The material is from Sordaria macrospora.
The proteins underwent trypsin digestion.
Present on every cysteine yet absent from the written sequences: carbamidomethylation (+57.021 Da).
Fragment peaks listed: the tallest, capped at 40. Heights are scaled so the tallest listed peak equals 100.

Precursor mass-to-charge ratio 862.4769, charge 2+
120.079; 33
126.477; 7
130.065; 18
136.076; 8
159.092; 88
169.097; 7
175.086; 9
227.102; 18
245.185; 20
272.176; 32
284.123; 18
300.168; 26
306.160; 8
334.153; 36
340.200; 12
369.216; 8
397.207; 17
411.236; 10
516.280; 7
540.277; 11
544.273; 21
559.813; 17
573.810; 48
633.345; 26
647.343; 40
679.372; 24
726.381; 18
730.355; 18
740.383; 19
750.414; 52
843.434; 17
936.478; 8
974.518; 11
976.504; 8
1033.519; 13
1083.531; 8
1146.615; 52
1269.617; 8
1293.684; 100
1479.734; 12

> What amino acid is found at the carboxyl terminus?
Leucine or isoleucine (L/I)

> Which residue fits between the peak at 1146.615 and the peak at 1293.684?
A gap of 147.069 fits phenylalanine (F), residue mass 147.068.

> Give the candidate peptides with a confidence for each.
APGGKEPLPEGLFWLL
Certainty: confident

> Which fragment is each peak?
245.185 -> y2 | 974.518 -> y8 | 169.097 -> b2 | 411.236 -> b5 | 540.277 -> b6 | 750.414 -> b8 | 976.504 -> b10 | 1033.519 -> b11 | 1146.615 -> b12 | 573.810 -> b12²⁺ | 1293.684 -> b13 | 647.343 -> b13²⁺ | 740.383 -> b14²⁺ | 227.102 -> int(EP) | 272.176 -> int(WL-CO) | 284.123 -> int(PEG) | 300.168 -> int(WL) | 306.160 -> int(FW-CO) | 334.153 -> int(FW) | 340.200 -> int(PGGK) | 397.207 -> int(LPEG) | 544.273 -> int(PEGLF) | 730.355 -> int(PEGLFW) | 120.079 -> immonium F | 159.092 -> immonium W

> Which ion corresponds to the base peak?
What appears at m/z 1293.684 is b13, namely the first 13 residues (APGGKEPLPEGLF), charge 1+.

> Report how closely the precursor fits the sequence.
Error in ppm: +2.8 (calculated m/z 862.4745).

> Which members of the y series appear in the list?
y2 and y8.